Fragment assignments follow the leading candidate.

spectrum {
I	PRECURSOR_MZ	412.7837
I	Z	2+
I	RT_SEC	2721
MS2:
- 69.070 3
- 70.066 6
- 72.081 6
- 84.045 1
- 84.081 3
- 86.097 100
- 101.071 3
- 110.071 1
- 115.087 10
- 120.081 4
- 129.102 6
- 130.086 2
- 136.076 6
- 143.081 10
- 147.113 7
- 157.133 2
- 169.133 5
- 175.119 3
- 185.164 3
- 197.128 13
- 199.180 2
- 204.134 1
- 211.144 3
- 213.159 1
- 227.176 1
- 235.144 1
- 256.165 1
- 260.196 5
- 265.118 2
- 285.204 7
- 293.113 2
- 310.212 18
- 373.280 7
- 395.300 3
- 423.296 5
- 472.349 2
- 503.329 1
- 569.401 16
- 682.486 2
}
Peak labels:
- 147.11: y1 +K
- 260.20: y2 +L
- 373.28: y3 +L
- 472.35: y4 +V
- 569.40: y5 +P
- 285.20: y5^2
- 682.49: y6 +I
- 143.08: b2 +AA
- 256.17: b3 +I
- 129.10: y1-H2O
- 130.09: y1-NH3
- 115.09: a2
- 169.13: internal-PV-CO
- 185.16: internal-VL-CO
- 197.13: internal-PV
- 199.18: internal-LL-CO
- 211.14: internal-IP
- 213.16: internal-VL
- 227.18: internal-LL
- 310.21: internal-IPV
- 423.30: internal-IPVL
- 70.07: imm P
- 72.08: imm V
- 84.08: imm K-NH3
- 86.10: imm L/I
ID: AAIPVLLK 0.99
Mods: none
Theoretical neutral mass: 823.5531 Da
Error: -0.3 ppm
Intensity explained: 88%
Cleavages seen: 6 of 7
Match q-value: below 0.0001
Protein match: CDP-diacylglycerol--glycerol-3-phosphate 3-phosphatidyltransferase (PTTT1_LOCUS1565, A0A8J9WYI0)
Location: 176-183
Order not fixed by the main ion series: none

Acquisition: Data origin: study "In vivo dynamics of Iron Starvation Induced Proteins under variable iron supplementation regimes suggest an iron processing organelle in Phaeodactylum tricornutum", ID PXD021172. Sample species: Phaeodactylum tricornutum. Conditions of this sample: material: cells. Digested with trypsin. Spectra from Q Exactive Plus.